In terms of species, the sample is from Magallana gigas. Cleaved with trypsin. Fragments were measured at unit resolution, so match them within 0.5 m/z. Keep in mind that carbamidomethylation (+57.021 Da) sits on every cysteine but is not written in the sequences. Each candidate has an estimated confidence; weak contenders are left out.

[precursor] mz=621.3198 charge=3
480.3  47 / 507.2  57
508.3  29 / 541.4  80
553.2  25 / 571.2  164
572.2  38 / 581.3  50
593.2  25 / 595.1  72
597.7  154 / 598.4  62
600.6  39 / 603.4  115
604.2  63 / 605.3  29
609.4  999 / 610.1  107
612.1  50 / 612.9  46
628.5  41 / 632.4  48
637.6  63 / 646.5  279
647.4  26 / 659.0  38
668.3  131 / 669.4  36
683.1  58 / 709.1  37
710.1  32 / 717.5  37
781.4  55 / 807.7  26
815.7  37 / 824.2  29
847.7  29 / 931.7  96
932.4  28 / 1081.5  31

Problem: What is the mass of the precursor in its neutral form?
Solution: (m/z − 1.00728) × 3 = 1860.938 Da.

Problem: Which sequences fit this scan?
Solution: VDLDQPIWNLSTFTGR
Estimated probability: 0.99

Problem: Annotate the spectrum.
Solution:
480.3 y4
541.4 y9 2+ or b9 2+
553.2 b5-H2O
571.2 b5
572.2 b5 iso1
581.3 y5
597.7 y10 2+ or b10 2+
646.5 y11 2+
668.3 y6 or b6